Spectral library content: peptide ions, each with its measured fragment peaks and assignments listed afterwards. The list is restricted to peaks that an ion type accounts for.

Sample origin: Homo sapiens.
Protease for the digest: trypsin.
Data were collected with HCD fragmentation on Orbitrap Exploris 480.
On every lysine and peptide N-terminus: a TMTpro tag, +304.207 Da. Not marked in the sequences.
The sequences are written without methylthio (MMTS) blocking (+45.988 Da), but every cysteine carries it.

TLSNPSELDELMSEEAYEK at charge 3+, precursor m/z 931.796
136.076=129 <imm(Y)>
305.215=332 <tag ion>
358.162=137 <ELD internal>
406.263=156 <b1>
451.320=341 <y1>
519.347=159 <b2>
542.249=145 <PSELD internal>
580.363=421 <y2>
606.378=218 <b3>
720.421=999 <b4>
743.427=316 <y3>
814.463=150 <y4>
1033.549=337 <b7>
Reliability: 0.99

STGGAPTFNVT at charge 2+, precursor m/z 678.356
120.081=999 <imm(F)>
201.123=26 <y2-H2O>
219.134=47 <y2>
305.215=196 <tag ion>
328.166=58 <PTF-H2O internal>
346.176=27 <PTF internal>
363.167=41 <TFN internal>
392.247=96 <b1>
460.219=131 <PTFN internal>
493.294=60 <b2>
550.316=69 <b3>
559.285=29 <PTFNV internal>
579.343=44 <a4>
607.337=600 <b4>
660.364=39 <b5-H2O>
775.427=34 <b6>
848.479=47 <a7>
858.464=222 <b7-H2O>
876.474=190 <b7>
Reliability: 0.99